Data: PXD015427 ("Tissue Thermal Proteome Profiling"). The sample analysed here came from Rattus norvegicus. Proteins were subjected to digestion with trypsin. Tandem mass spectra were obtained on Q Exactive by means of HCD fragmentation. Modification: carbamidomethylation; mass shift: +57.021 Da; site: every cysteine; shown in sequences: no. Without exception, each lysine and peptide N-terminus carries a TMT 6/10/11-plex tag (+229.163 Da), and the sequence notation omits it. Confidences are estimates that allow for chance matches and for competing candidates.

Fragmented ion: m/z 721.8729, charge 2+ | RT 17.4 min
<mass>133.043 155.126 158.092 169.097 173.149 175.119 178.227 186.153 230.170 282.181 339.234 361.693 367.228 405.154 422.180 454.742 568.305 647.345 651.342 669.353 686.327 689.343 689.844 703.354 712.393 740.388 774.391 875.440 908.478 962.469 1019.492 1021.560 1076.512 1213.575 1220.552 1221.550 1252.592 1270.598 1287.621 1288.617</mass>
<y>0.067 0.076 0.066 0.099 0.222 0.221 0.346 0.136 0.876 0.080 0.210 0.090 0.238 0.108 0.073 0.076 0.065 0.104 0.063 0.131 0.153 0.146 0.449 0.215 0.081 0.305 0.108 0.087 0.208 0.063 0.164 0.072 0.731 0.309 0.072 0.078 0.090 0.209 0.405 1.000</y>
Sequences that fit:
* HGGSTAPALCSR - near certain
PTMs: only the fixed ones | Mass error: +0.9 ppm | Intensity explained: 56% | Bonds covered: 9 of 11 | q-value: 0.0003
Fragment matches: intact tag (230.170); y11+ (1076.512); b6+ (740.388); b1+ (367.228); y1+ (175.119); y6+ (703.354); a1+ (339.234); b8+ (908.478); y10+ (1019.492); y6-NH3+ (686.327); b5+ (669.353); y3-NH3+ (405.154); y7+ (774.391); int AP (169.097); b6-H2O++ (361.693); y8+ (875.440); a6+ (712.393); int PAL (282.181); b8++ (454.742); y3+ (422.180); b9+ (1021.560); immonium C(cam) (133.043); y1-NH3+ (158.092); b4+ (568.305); y9+ (962.469); b5-H2O+ (651.342)